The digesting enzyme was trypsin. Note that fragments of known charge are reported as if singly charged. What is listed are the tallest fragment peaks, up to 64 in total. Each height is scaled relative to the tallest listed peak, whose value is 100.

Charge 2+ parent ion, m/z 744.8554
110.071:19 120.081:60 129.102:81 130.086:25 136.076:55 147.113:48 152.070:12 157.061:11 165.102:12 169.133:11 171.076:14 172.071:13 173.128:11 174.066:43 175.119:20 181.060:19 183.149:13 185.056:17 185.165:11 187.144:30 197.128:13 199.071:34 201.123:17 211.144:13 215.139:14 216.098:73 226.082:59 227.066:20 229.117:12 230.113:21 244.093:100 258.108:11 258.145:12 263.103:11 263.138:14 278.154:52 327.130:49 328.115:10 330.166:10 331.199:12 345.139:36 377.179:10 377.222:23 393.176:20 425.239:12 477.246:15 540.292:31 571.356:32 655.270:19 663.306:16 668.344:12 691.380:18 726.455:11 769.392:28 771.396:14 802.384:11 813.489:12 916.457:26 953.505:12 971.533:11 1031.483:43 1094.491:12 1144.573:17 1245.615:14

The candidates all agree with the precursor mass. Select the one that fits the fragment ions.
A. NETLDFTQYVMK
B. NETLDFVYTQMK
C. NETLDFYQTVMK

Choose A, NETLDFTQYVMK. Compare the matched b and y ions: 12 for A, 9 for B and 10 for C.

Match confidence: almost certain, 99%
Interpreted peaks:
- imm(F), 120.081
- y1-H2O, 129.102
- y1-NH3, 130.086
- imm(Y), 136.076
- y1, 147.113
- int. TL-CO, 187.144
- int. TL-H2O, 197.128
- int. LD-CO, 201.123
- int. TL, 215.139
- a2, 216.098
- b2-H2O, 226.082
- b2-NH3, 227.066
- int. LD, 229.117
- int. TQ, 230.113
- b2, 244.093
- int. DF, 263.103
- int. YV, 263.138
- y2, 278.154
- b3-H2O, 327.130
- b3-NH3, 328.115
- int. TLD, 330.166
- b3, 345.139
- int. FTQ, 377.179
- y3, 377.222
- int. TQY, 393.176
- y4, 540.292
- y5, 668.344
- y6, 769.392
- y7, 916.457
- y8, 1031.483
- b9-H2O, 1094.491
- y9, 1144.573
- y10, 1245.615